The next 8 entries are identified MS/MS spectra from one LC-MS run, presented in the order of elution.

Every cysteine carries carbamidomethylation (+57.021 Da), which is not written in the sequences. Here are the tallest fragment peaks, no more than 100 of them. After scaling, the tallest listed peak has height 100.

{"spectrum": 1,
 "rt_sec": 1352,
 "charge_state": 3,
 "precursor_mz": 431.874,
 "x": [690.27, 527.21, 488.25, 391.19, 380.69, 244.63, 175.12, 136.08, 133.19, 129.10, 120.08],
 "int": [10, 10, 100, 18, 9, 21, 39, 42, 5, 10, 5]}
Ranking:
  QDGKDYVPTDR	good
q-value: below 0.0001 | Order not fixed by the main ion series: Q1-V7, T9-D10
Explained peaks:
imm. Y	136.08
y1	175.12
y4^2+	244.63
y3	391.19
y4	488.25
b5-NH3	527.21
b6-NH3	690.27

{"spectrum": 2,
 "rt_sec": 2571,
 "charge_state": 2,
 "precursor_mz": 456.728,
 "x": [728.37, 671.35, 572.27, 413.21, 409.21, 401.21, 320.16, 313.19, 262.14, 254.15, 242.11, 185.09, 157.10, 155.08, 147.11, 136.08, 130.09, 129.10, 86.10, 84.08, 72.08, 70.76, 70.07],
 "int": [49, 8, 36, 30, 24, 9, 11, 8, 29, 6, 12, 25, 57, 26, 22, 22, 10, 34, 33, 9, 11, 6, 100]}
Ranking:
  SPGVYFDK	firm
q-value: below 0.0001 | Order not fixed by the main ion series: none
Explained peaks:
imm. P	70.07
imm. V	72.08
imm. K-NH3	84.08
y1-H2O	129.10
y1-NH3	130.09
imm. Y	136.08
y1	147.11
int(PG)	155.08
a2	157.10
b2	185.09
b3	242.11
int(PGV)	254.15
y2	262.14
int(GVY)	320.16
y3	409.21
y7^2+	413.21
y4	572.27
y5	671.35
y6	728.37

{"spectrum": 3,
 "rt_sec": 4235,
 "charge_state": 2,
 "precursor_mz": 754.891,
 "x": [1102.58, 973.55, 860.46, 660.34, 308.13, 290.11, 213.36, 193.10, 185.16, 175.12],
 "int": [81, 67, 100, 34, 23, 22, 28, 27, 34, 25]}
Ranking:
  GYSVELSLNTAAQR	good
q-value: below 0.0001 | Order not fixed by the main ion series: G1-S3, S7-L8, N9-Q13
Explained peaks:
y1	175.12
a2	193.10
b3-H2O	290.11
b3	308.13
y6	660.34
y8	860.46
y9	973.55
y10	1102.58

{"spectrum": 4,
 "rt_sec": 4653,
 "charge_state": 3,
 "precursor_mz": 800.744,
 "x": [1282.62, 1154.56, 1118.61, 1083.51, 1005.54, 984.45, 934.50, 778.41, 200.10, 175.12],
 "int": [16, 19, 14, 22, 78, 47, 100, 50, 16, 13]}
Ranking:
  DDRAPSQVDVAQLAGVSTQTVSR	good
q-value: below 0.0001 | Order not fixed by the main ion series: D1-D9, G15-V16, S17-S22
Explained peaks:
y1	175.12
int(AQ)	200.10
y7	778.41
y9	934.50
b9	984.45
y10	1005.54
b10	1083.51
y11	1118.61
b11	1154.56
b12	1282.62

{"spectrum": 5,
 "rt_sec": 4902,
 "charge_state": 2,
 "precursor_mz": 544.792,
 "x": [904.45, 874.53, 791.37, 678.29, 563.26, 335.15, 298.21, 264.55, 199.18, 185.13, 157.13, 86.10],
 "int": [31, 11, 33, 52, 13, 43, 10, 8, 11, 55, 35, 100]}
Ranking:
  LALIDLDCR	firm
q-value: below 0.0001 | Order not fixed by the main ion series: L1-A2, L6-D7, C8-R9
Explained peaks:
imm. L/I	86.10
a2	157.13
b2	185.13
b3	298.21
y2	335.15
y4	563.26
y5	678.29
y6	791.37
y7	904.45

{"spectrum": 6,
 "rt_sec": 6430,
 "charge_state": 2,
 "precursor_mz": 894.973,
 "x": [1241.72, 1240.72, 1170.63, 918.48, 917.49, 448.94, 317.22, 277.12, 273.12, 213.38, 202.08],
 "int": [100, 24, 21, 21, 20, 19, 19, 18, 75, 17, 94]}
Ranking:
  NSAFEPILGDESVILGK	good
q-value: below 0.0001 | Order not fixed by the main ion series: N1-S2, F4-E5, P6-L8, G9-I14, L15-K17
Explained peaks:
b2	202.08
b3	273.12
int(FE)	277.12
y3	317.22
y9	917.49
y12	1240.72

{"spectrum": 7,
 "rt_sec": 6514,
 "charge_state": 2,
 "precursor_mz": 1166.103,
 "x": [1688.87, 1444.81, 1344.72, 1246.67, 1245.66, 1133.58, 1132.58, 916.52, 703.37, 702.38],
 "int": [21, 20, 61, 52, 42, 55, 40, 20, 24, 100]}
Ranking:
  LQDSSIDEVVITDTIPLTESR	good
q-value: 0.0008 | Order not fixed by the main ion series: L1-V9, T12-D13, T14-I15, P16-R21
Explained peaks:
y6	702.38
y8	916.52
y10	1132.58
y10 isotope	1133.58
y11	1245.66
y12	1344.72

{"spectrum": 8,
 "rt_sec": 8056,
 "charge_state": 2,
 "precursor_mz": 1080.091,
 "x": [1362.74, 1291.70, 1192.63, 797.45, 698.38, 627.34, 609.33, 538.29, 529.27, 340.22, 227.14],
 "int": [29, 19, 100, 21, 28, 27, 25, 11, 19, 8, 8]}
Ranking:
  (ac)-ALLDTAAVAVPLGGPELPQER	good
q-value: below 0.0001 | Order not fixed by the main ion series: A1-L2, D4-A6, P11-L17, P18-R21
Explained peaks:
b2	227.14
b3	340.22
y4	529.27
b5-H2O	538.29
b6-H2O	609.33
b6	627.34
b7	698.38
b8	797.45
y11	1192.63
y12	1291.70
y13	1362.74

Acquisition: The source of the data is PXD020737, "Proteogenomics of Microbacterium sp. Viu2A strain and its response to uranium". This sample is of Microbacterium sp. origin. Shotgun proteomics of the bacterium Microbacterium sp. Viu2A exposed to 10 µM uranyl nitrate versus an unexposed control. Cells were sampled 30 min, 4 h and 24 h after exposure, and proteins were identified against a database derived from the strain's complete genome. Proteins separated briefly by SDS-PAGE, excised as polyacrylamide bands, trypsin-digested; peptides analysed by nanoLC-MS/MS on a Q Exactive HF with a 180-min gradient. The sample: strain: Viu2A. For digestion, trypsin was used. The mass spectrometer was Q Exactive HF.